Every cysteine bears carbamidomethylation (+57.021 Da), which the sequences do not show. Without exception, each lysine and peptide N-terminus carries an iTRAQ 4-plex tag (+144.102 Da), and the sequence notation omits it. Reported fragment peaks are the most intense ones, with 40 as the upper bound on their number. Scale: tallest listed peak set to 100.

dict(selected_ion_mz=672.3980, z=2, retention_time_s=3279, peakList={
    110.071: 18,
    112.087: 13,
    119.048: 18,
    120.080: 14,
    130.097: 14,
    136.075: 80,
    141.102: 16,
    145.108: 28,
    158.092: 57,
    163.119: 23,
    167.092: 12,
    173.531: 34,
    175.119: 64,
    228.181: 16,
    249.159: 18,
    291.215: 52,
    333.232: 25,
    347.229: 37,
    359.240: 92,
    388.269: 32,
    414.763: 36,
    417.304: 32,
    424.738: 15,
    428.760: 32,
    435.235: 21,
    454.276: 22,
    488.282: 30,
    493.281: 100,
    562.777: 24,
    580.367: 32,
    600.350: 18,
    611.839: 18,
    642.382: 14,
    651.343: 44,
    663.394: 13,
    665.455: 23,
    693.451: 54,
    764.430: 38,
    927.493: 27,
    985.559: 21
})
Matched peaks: 175.119 y1 | 359.240 y3 | 488.282 y4 | 651.343 y5 | 764.430 y6 | 927.493 y7 | 417.304 b1 | 580.367 b2 | 693.451 b3 | 428.760 b4++ | 985.559 b5 | 493.281 b5++ | 158.092 y1-NH3 | 665.455 a3 | 663.394 p-H2O++ | 112.087 Imm-R-NH3 | 136.075 Imm-Y | 145.108 tag ion
Sequence: KYLYEIAR (0.99)
Modifications: only the fixed ones | Molecular formula: C58[13C]6H102N14[15N]2O15 | Precursor error: -2.8 ppm | Share of listed intensity explained: 61% | Bond coverage: 6 of 7 | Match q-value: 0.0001 | Order taken from the database: I6-A7

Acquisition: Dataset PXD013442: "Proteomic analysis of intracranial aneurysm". The sample was sourced from Homo sapiens. Sample details: material: brain vessel tissue; groups in itraq mix: control and three intracranial aneurysm subgroups (pooled). Digestion: trypsin. Acquisition: HCD on LTQ Orbitrap.